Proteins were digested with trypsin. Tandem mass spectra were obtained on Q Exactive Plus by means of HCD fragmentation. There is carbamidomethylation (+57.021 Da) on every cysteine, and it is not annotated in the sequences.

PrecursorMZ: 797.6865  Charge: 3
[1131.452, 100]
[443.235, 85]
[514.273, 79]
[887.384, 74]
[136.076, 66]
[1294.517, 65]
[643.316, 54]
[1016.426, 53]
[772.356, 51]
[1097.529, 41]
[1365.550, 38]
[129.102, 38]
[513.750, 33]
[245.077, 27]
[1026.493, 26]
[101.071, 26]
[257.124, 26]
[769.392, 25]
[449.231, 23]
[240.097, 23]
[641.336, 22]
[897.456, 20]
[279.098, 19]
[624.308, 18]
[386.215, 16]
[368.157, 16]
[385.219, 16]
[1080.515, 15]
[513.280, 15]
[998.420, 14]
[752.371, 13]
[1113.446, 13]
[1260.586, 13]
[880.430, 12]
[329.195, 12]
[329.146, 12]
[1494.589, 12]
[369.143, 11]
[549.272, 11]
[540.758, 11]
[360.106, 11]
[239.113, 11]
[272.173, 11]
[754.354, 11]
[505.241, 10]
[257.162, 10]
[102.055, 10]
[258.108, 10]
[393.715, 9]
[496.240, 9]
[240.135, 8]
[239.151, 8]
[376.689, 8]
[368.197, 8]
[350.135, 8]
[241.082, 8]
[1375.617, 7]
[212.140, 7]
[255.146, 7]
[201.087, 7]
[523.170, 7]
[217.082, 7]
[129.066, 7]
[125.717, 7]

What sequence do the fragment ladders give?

Precursor m/z 797.6865 at 3+ works out to 2390.038 Da neutral mass.

y series | from C-terminus | start H2O + H+ (19.018):
y2 272.173: +253.155 = tentatively P + R, order unknown
y3 329.195: +57.022 = G
y4 386.215: +57.020 = G
y5 443.235: +57.020 = G
y6 514.273: +71.038 = A
y7 643.316: +129.043 = E
y8 772.356: +129.040 = E
y9 887.384: +115.028 = D
y10 1016.426: +129.042 = E
y11 1131.452: +115.026 = D
y12 1294.517: +163.065 = Y
y13 1365.550: +71.033 = A
y14 1494.589: +129.039 = E
What is left from the last y ion to MH+: 896.46 = an unassigned stretch

b ladder as read from the N-terminus, with a proton (1.007) as the base:
b2 257.162: +256.155 = tentatively K + Q, order unknown
b3 385.219: +128.057 = Q
b4 513.280: +128.061 = Q
b5 641.336: +128.056 = Q
b6 769.392: +128.056 = Q
b7 897.456: +128.064 = Q
b8 1026.493: +129.037 = E
b9 1097.529: +71.036 = A
b10 1260.586: +163.057 = Y
b11 1375.617: +115.031 = D

That gives <256.155>QQQQQEAYDEDEEAGGG<253.155>; these steps do not settle the rest.

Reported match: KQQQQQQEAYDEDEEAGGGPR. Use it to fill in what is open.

KQ accounts for the 256.155 gap (calc. 256.154).
PR accounts for the 253.155 gap (calc. 253.154).
Whole peptide: calculated 2390.037 Da, measured 2390.038.

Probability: 99%
Identified fragments:
y11 1131.452
y5 443.235
y6 514.273
y9 887.384
immonium Y 136.076
y12 1294.517
y7 643.316
y10 1016.426
y8 772.356
b9 1097.529
y13 1365.550
b8^2+ 513.750
DE internal 245.077
b8 1026.493
immonium Q 101.071
QQ internal 257.124
b6 769.392
b7^2+ 449.231
QE-18 internal 240.097
b5 641.336
b7 897.456
YD internal 279.098
b5-17 624.308
y4 386.215
b3 385.219
b9-17 1080.515
b4 513.280
y10-18 998.420
b6-17 752.371
y11-18 1113.446
b10 1260.586
b7-17 880.430
y3 329.195
QEA internal 329.146
y14 1494.589
b9^2+ 549.272
b9-17^2+ 540.758
DED internal 360.106
y2 272.173
y8-18 754.354
b8-17^2+ 505.241
b2 257.162
immonium E 102.055
QE internal 258.108
b2-17 240.135
b2-18 239.151
b6-17^2+ 376.689
b3-17 368.197
AYD internal 350.135
b11 1375.617
y2-17 255.146
EA internal 201.087
YDED internal 523.170
DE-28 internal 217.082
AG internal 129.066